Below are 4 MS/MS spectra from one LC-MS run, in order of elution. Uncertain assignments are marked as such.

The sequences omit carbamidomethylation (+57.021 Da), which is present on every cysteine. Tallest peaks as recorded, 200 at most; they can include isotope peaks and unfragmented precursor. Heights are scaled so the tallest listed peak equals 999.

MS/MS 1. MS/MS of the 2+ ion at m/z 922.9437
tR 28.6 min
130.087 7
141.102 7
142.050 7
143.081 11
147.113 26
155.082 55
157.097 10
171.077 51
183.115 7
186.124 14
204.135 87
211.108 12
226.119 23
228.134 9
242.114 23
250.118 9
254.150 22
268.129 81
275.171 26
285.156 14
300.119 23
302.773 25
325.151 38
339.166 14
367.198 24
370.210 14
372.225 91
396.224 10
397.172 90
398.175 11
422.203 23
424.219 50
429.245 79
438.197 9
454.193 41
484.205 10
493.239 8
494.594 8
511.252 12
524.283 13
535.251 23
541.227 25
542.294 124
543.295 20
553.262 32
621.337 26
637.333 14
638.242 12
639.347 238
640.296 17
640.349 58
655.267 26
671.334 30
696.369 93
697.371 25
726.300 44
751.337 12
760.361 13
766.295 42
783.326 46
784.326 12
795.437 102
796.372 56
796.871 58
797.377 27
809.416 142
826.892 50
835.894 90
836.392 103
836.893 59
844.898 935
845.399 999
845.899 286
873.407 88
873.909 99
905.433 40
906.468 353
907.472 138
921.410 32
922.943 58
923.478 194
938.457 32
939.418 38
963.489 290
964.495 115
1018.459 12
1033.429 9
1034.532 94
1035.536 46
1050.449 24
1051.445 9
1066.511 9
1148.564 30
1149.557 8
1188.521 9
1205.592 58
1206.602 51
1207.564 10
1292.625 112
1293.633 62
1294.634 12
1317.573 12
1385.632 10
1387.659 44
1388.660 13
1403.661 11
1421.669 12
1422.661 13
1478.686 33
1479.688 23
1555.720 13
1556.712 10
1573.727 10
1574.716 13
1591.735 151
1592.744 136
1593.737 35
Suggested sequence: no reliable match

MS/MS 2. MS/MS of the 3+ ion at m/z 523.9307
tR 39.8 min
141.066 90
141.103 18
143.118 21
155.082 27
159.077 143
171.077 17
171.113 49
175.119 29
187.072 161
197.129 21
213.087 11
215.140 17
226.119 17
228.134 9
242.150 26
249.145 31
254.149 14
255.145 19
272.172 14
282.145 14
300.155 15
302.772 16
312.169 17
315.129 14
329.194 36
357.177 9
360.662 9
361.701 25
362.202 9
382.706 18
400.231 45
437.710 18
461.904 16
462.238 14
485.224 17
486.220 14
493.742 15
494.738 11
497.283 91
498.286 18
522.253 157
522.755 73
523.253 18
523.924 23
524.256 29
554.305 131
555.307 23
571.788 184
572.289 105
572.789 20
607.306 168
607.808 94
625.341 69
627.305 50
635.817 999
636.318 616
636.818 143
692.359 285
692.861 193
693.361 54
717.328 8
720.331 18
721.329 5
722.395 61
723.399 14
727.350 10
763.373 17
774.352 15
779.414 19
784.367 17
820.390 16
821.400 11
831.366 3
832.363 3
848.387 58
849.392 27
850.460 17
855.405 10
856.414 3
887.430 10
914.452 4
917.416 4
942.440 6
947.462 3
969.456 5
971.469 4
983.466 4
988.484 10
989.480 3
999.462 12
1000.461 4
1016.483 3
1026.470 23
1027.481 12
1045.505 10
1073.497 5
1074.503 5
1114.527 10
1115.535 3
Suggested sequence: not identified

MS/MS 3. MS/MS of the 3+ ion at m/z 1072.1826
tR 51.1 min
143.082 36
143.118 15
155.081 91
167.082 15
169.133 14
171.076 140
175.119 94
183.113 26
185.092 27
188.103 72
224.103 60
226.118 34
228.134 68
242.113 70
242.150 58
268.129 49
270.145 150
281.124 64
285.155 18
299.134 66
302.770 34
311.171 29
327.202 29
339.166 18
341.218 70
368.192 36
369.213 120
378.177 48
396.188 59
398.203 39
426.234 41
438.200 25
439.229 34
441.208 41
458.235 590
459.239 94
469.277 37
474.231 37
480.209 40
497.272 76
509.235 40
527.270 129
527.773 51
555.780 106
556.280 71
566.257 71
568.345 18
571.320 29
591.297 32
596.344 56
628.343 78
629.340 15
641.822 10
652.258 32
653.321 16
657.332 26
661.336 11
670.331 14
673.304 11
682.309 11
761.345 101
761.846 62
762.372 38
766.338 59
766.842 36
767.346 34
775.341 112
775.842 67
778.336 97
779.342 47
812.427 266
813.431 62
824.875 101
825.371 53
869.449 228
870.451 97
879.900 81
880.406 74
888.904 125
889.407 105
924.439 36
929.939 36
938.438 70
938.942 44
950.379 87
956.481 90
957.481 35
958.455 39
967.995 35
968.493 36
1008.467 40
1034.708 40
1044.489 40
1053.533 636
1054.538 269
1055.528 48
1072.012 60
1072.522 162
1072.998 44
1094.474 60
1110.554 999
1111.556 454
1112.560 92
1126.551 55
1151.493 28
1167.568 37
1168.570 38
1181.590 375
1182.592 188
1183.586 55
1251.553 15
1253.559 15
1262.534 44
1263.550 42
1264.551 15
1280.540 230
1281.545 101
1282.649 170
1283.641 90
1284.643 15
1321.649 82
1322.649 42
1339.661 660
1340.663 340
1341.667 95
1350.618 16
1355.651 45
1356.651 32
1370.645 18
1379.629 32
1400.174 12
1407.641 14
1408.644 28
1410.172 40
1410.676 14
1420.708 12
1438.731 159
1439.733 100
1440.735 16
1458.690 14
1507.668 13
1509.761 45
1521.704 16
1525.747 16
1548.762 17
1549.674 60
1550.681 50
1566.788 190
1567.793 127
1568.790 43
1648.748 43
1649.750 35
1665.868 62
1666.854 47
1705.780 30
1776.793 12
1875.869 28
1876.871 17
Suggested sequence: unidentified

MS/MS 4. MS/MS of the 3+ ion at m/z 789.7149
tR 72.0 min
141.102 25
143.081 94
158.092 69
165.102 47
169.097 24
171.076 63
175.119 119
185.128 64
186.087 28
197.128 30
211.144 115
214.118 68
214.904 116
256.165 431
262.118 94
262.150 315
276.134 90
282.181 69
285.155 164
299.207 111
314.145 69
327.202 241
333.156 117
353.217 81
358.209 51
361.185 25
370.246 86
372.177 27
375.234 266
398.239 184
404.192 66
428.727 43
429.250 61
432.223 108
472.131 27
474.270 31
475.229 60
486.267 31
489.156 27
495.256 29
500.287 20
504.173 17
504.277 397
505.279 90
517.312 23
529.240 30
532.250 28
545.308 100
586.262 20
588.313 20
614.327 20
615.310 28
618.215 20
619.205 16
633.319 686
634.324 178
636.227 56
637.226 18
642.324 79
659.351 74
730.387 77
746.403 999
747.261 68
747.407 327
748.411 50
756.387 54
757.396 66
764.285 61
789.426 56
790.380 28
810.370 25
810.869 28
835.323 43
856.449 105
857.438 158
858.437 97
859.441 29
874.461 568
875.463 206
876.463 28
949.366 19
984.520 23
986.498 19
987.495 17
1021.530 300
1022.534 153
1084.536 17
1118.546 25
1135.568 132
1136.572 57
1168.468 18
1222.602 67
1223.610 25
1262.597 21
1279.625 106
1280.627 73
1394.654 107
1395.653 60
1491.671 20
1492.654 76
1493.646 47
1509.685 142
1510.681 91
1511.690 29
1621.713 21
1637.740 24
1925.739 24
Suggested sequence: AALAAFNAQN[Deamidated]N[Deamidated]GSNFQLEEISR (probable)
Modifications: deamidation on N10 and deamidation on N11 | Calculated monoisotopic mass: 2366.1139 Da | Mass error: +3.8 ppm | Source protein: Alpha-2-HS-glycoprotein (AHSG, P02765) | Organism: Homo sapiens | Order not shown by the fragments: none
Annotation:
  143.081 b2
  158.092 y1-NH3
  175.119 y1
  185.128 internal-AL
  186.087 internal-NA
  256.165 b3
  262.118 internal-FN
  262.150 y2
  276.134 internal-FQ
  299.207 a4
  314.145 internal-NAQ
  327.202 b4
  333.156 internal-AFN
  358.209 y3-NH3
  370.246 a5
  372.177 internal-LEE
  375.234 y3
  398.239 b5
  404.192 internal-AAFN
  428.727 y7-H2O^2+
  486.267 y4-H2O
  504.277 y4
  505.279 y4 M+1
  517.312 a6
  545.308 b6
  615.310 y5-H2O
  633.319 y5
  634.324 y5 M+1
  642.324 b7-NH3
  659.351 b7
  730.387 b8
  746.403 y6
  747.407 y6 M+1
  748.411 y6 M+2
  810.370 y14-H2O^2+
  810.869 y14-H2O^2+ M+1
  856.449 y7-H2O
  857.438 y7-NH3
  858.437 y7-NH3 M+1
  859.441 y7-NH3 M+2
  874.461 y7
  875.463 y7 M+1
  876.463 y7 M+2
  1021.530 y8
  1022.534 y8 M+1
  1118.546 y9-NH3
  1135.568 y9
  1136.572 y9 M+1
  1222.602 y10
  1223.610 y10 M+1
  1262.597 y11-NH3
  1279.625 y11
  1280.627 y11 M+1
  1394.654 y12
  1395.653 y12 M+1
  1491.671 y13-H2O
  1492.654 y13-NH3
  1493.646 y13-NH3 M+1
  1509.685 y13
  1510.681 y13 M+1
  1511.690 y13 M+2
  1621.713 b16
  1637.740 y14

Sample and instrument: The sample originates from Homo sapiens. Experimental condition: material: dental calculus; extract: demineralized, SP3 protein extraction. Digestion was done with trypsin. The mass spectrometer was Q Exactive.